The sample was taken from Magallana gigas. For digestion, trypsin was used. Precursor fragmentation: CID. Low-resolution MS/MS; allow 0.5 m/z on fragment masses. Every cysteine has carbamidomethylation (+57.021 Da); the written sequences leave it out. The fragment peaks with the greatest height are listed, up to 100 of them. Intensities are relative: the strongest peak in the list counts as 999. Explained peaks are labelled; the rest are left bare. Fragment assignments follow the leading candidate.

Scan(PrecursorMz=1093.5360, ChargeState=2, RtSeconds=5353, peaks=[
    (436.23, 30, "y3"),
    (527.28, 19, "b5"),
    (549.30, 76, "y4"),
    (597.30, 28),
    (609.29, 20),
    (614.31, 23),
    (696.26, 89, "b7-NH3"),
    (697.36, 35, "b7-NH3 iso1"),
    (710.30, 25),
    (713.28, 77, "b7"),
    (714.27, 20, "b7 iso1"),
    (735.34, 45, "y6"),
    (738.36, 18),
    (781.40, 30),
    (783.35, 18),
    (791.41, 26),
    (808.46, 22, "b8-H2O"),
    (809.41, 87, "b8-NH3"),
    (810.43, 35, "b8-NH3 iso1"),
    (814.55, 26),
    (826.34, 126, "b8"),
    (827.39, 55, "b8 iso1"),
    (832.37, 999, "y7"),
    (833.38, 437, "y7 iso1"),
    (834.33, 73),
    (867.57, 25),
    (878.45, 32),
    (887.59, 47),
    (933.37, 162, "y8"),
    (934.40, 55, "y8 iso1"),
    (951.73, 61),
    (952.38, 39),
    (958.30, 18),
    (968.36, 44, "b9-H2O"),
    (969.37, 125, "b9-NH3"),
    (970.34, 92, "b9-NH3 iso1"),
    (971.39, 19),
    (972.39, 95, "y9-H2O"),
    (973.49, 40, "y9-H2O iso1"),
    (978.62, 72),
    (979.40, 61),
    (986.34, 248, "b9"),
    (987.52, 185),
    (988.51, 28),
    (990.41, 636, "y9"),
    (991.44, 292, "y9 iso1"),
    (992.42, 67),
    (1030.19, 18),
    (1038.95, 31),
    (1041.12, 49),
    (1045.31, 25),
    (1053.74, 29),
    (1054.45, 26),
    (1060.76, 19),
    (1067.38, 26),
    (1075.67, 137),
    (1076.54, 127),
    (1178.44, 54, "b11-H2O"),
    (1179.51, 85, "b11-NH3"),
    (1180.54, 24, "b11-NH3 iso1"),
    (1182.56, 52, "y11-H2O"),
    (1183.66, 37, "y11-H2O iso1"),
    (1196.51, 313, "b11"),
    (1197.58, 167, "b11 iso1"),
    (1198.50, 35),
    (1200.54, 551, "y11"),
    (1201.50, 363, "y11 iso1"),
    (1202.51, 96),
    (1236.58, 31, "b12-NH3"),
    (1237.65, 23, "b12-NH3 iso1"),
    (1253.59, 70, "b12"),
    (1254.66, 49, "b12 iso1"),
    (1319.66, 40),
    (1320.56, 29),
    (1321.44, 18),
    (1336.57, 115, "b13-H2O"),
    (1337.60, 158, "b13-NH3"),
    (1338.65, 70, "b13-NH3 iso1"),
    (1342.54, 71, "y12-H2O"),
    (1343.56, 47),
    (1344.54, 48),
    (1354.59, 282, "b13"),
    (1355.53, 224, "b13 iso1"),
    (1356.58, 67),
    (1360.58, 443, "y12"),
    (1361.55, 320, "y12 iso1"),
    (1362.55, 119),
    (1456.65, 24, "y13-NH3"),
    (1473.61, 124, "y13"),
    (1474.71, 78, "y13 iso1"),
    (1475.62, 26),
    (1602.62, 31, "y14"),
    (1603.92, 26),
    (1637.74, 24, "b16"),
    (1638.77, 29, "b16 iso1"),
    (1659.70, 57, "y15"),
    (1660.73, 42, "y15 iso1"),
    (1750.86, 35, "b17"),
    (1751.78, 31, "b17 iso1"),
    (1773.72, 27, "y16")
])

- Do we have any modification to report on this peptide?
  No, there is none to report.

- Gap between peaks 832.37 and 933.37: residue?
  For a gap of 101.00, the match is threonine (T), with residue mass 101.05.

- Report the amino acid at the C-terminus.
  Arginine (R).

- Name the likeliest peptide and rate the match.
  * VIAENGEICPIGTPGELCTR, probability 99%

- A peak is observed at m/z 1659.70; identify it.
  Ion y15 is the peak at m/z 1659.70: the last 15 residues (GEICPIGTPGELCTR), charge 1+.

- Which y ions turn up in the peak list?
  y3, y4, y6, y7, y8, y9, y11, y12, y13, y14, y15 and y16.

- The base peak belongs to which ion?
  mz=832.37; ion=y7; description=the last 7 residues (PGELCTR), charge 1+